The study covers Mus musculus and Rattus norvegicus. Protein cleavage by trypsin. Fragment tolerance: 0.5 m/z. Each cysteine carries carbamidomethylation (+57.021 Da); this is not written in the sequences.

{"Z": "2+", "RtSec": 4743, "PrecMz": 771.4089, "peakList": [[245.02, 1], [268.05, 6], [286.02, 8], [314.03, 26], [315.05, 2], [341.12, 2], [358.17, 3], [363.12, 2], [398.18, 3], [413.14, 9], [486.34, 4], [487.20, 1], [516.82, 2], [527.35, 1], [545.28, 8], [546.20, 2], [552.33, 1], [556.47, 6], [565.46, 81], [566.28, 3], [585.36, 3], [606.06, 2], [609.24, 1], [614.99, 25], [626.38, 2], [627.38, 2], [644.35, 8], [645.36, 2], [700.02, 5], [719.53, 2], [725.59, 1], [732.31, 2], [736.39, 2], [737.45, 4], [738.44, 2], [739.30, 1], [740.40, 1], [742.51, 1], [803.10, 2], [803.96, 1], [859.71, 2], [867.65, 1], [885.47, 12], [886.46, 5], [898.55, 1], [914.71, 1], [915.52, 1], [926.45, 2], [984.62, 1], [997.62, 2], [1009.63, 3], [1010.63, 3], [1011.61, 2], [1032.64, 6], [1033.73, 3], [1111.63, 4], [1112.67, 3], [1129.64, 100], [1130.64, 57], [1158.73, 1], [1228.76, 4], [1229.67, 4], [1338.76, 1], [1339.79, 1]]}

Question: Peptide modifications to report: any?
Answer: Yes (formylation on the N-terminus).

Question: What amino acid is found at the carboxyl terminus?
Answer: It is lysine (K).

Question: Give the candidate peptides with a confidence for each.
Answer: (fo)-DGIVPFLQVFGHGK
Match confidence: 90%

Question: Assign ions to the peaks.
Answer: {"286.02": "a3", "314.03": "b3", "398.18": "y4", "413.14": "b4", "516.82": "y9++", "545.28": "y5", "546.20": "y5 isotope", "565.46": "y10++", "614.99": "y11++", "626.38": "y6-H2O", "644.35": "y6", "645.36": "y6 isotope", "700.02": "y13++", "885.47": "y8", "886.46": "y8 isotope", "997.62": "b9", "1032.64": "y9", "1033.73": "y9 isotope", "1111.63": "y10-H2O", "1129.64": "y10", "1130.64": "y10 isotope", "1228.76": "y11", "1229.67": "y11 isotope"}

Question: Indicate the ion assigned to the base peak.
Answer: It is y10 at m/z 1129.64: the last 10 residues (PFLQVFGHGK), charge 1+.

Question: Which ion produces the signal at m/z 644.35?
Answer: The ion at m/z 644.35 is y6, corresponding to the last 6 residues (VFGHGK), charge 1+.

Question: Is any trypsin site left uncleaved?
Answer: Missed sites: 0.

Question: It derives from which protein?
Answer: Solute carrier family 12 member 5 (Slc12a5, Q91V14, Mus musculus), residues 539 to 552; it is shared, with other genes numbering 1.